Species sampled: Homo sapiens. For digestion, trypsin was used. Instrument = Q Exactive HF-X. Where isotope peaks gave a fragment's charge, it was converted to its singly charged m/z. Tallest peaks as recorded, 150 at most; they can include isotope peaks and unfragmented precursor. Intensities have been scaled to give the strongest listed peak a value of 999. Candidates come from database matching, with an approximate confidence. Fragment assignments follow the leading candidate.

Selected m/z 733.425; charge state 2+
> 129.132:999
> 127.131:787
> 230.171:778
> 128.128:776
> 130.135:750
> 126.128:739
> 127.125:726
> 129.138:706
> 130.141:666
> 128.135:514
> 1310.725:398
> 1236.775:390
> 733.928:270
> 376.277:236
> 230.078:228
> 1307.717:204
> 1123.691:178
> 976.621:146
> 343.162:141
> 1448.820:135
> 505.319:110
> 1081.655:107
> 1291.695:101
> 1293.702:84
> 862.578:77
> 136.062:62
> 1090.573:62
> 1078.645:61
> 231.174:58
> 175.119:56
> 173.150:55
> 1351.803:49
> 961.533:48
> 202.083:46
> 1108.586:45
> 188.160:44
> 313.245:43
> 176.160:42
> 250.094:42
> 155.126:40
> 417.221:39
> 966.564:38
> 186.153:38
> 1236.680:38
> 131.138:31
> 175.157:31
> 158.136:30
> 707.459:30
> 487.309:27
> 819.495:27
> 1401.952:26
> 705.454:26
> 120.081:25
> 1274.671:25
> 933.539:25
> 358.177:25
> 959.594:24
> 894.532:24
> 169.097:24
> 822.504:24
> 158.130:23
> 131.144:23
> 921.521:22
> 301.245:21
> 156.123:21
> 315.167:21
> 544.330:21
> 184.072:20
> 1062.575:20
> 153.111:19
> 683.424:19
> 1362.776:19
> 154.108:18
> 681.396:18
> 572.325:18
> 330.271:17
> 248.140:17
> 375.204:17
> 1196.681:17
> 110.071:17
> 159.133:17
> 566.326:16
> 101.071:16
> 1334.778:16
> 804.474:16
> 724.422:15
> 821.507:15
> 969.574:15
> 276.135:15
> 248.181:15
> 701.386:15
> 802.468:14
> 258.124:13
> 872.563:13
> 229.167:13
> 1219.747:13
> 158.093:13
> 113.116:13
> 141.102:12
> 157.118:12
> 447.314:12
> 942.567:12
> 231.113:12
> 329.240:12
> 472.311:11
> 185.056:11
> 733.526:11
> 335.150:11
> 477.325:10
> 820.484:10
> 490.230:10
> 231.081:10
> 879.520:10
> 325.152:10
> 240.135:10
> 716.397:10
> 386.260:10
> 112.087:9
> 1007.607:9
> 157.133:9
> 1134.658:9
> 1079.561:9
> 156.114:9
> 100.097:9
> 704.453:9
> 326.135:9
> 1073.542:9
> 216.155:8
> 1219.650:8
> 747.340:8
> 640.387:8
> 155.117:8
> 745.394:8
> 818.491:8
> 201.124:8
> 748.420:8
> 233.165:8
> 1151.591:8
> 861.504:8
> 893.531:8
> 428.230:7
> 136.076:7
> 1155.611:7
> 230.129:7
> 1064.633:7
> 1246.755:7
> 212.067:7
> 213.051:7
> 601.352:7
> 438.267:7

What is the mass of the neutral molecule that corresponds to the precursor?
It is 1464.835 Da, since (m/z − 1.00728) × 2 gives that value.

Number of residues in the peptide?
8 amino acid residues.

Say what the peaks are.
Imm-F 120.081 | reporter ion 126.128 | reporter ion 127.125 | reporter ion 127.131 | reporter ion 128.128 | reporter ion 128.135 | reporter ion 129.132 | reporter ion 129.138 | reporter ion 130.135 | reporter ion 130.141 | reporter ion 131.138 | reporter ion 131.144 | a2 202.083 | b2-18 212.067 | b2-17 213.051 | b2 230.078 | cleaved tag 230.171 | b2 M+1 231.081 | cleaved tag M+1 231.174 | a3 315.167 | b3-18 325.152 | b3-17 326.135 | b3 343.162 | internal LFN 375.204 | y1 376.277 | y2-18 487.309 | b4 490.230 | y2 505.319 | internal NK[TMT6plex]E 601.352 | parent-18^2 724.422 | internal FNK[TMT6plex]E 748.420 | y3 862.578 | a6 933.539 | y4-17 959.594 | b6 961.533 | y4 976.621 | a7 1062.575 | b7-17 1073.542 | b7 1090.573 | y5 1123.691 | y6-17 1219.747 | y6 1236.775 | y7-17 1334.778 | y7 1351.803

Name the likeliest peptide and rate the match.
NDLFNK[TMT6plex]EK[TMT6plex]
ID confidence: firm

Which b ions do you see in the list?
b2, b3, b4, b6 and b7.

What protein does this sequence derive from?
Large ribosomal subunit protein mL39 (MRPL39, Q9NYK5), residues 45 to 52.

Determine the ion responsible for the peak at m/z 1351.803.
The peak at m/z 1351.803 belongs to y7, i.e. the last 7 residues (DLFNKEK), charge 1+.